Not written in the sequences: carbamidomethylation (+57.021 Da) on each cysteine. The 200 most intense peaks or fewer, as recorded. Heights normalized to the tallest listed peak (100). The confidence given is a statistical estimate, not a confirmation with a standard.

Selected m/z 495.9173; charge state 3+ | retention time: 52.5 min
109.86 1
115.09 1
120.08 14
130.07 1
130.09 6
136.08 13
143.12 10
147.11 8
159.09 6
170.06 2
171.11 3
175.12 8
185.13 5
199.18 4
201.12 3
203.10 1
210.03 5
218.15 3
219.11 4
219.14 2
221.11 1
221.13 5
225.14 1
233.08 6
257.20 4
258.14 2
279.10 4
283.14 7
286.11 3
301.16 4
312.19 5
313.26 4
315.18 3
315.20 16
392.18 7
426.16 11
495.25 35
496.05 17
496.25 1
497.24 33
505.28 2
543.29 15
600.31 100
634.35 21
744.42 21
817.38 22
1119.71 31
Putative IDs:
1. LAFYDYIGNNPAK 99%
Molecular formula: C70H100N16O20 | Monoisotopic mass: 1484.7300 Da | Share of listed intensity explained: 46% | Bond coverage: 6 of 12 | Protein: Photosystem II CP47 reaction center protein (psbB, P37255) | Taxon: Chlamydomonas reinhardtii | Neutral mass: 1484.730 Da | Order not fixed by the main ion series: L1-A2, F3-I7
Fragment ions: 120.08: immonium F, 130.09: y1-NH3, 136.08: immonium Y, 143.12: IG-CO internal, 147.11: y1, 171.11: IG internal, 185.13: b2, 201.12: y2-NH3, 218.15: y2, 219.11: AF internal, 279.10: YD internal, 283.14: NPA internal, 286.11: GNN internal, 315.20: y3, 392.18: DYI internal, 543.29: y5, 600.31: y6

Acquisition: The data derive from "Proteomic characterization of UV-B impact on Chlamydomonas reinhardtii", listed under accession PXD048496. Taxon: Chlamydomonas reinhardtii. Experimental condition: material: cells, membrane-enriched pellet; treatment: UV-B; time: 16 h; medium: High Salt Medium. Protease: trypsin. For these measurements the instrument was Q Exactive HF.